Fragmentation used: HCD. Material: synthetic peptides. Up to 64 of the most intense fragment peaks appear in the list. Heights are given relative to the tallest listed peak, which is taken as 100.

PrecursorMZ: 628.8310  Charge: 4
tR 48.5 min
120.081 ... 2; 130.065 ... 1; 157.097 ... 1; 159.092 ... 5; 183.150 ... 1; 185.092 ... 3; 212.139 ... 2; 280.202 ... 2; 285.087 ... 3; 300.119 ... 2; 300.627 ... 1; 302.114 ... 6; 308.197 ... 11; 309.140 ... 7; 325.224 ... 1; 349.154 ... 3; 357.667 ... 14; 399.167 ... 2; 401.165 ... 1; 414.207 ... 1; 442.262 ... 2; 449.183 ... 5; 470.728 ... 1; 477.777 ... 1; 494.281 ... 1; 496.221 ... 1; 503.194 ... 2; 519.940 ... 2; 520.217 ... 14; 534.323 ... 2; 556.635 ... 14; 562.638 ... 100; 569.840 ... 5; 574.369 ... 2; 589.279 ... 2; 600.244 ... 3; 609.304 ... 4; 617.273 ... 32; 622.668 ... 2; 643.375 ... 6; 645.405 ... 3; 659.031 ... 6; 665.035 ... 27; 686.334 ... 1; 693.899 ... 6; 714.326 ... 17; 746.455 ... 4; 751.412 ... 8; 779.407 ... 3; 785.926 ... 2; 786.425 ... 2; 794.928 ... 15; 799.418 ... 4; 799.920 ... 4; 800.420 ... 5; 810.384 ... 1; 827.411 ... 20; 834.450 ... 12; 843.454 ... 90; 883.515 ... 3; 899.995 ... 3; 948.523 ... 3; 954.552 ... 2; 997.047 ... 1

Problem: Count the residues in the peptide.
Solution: The peptide has 23 residues.

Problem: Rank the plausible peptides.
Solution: WDFAPPLPSDTFALAHTATVRAK, 99%

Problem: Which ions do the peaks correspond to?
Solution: 120.081 (imm(F)) | 157.097 (int PS-CO) | 159.092 (imm(W)) | 185.092 (int PS) | 300.119 (int PSD) | 302.114 (b2+) | 308.197 (int PPL) | 401.165 (int PSDT) | 442.262 (y8++) | 449.183 (b3+) | 477.777 (y9++) | 520.217 (b4+) | 534.323 (y10++) | 562.638 (y16+++) | 569.840 (y11++) | 574.369 (y5+) | 589.279 (a5+) | 617.273 (b5+) | 643.375 (y12++) | 645.405 (y6+) | 665.035 (y19+++) | 686.334 (a6+) | 693.899 (y13++) | 714.326 (b6+) | 746.455 (y7+) | 751.412 (y14++) | 785.926 (y15-H2O++) | 786.425 (y15-H2O++ isotope) | 794.928 (y15++) | 799.418 (a7+) | 827.411 (b7+) | 834.450 (y16-H2O++) | 843.454 (y16++) | 883.515 (y8+) | 899.995 (y17++) | 948.523 (y18++) | 954.552 (y9+) | 997.047 (y19++)